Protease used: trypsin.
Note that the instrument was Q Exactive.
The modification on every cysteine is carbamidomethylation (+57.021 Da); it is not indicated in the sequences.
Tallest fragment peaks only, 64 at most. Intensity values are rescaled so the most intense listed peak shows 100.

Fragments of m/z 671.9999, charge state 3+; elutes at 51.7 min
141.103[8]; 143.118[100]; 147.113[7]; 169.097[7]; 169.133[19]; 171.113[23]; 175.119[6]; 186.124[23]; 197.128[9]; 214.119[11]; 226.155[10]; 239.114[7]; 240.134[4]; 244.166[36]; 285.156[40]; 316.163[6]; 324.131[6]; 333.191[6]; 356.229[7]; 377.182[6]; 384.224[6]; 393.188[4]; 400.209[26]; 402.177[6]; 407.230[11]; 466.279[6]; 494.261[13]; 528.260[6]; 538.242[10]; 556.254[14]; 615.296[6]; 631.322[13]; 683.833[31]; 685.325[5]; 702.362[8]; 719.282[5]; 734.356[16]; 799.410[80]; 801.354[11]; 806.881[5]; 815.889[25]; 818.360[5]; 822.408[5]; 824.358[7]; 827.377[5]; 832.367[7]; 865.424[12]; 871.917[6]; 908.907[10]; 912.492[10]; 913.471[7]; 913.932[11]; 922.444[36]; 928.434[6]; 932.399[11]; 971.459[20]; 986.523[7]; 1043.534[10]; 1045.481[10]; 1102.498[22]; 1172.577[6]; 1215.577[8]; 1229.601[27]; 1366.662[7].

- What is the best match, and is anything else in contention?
  GINVYTHGEMLPAHSYPK [near certain, 99%]

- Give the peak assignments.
  141.103,int(PA-28)
143.118,a2
147.113,y1
169.097,int(PA)
171.113,b2
186.124,int(NV-28)
214.119,int(NV)
226.155,y2-18
239.114,int(TH)
244.166,y2
285.156,b3
316.163,y5^2
324.131,int(HGE)
356.229,a4
377.182,int(NVY)
384.224,b4
393.188,int(PAHS)
400.209,y7^2
402.177,int(YTH)
407.230,y3
494.261,y4
556.254,int(PAHSY)
615.296,y16^3
631.322,y5
683.833,y12^2
685.325,y6-17
702.362,y6
734.356,y13^2
799.410,y7
806.881,y14-18^2
815.889,y14^2
865.424,y15^2
912.492,y8
913.932,y16-17^2
922.444,y16^2
971.459,b9
1043.534,y9
1102.498,b10
1172.577,y10
1215.577,b11
1229.601,y11
1366.662,y12